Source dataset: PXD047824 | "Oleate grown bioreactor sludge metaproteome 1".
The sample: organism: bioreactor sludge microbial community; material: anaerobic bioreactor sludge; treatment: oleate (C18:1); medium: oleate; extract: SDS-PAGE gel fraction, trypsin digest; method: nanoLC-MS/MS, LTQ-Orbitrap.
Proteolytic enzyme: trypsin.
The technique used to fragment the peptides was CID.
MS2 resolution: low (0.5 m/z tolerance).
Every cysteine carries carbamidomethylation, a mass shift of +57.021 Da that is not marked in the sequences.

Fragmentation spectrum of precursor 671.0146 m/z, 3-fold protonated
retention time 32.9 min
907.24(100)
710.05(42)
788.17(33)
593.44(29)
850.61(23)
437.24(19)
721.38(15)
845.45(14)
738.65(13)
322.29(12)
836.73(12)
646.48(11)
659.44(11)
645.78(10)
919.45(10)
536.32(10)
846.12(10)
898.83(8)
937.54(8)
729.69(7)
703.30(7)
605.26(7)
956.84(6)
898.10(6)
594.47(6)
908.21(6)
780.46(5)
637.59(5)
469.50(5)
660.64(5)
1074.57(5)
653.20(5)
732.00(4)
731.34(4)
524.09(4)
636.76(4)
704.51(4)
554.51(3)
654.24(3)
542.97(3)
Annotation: [(322.29, "y2"), (437.24, "y3"), (536.32, "y4"), (593.44, "y5"), (721.38, "y6"), (937.54, "y8"), (469.50, "y8++"), (542.97, "y9++"), (907.24, "y15++"), (605.26, "y15+++"), (956.84, "y16++"), (554.51, "b5"), (780.46, "b7"), (1074.57, "b9"), (645.78, "b11++"), (710.05, "b12++"), (738.65, "b13++"), (788.17, "b14++"), (845.45, "b15++"), (898.10, "y15-H2O++"), (836.73, "b15-H2O++"), (850.61, "y7 or y14++"), (919.45, "b16++ or y8-H2O"), (594.47, "y5 iso1")]
Candidates:
- VVINKPEFFSEQGVDFR	near certain, 99%
Molecular formula: C93H139N23O27; Theoretical neutral mass: 2010.0211 Da; Mass error: +0.4 ppm; Intensity explained: 80%; Stretches of unproven order: I3-K5, P6-E7, S10-E11, F16-R17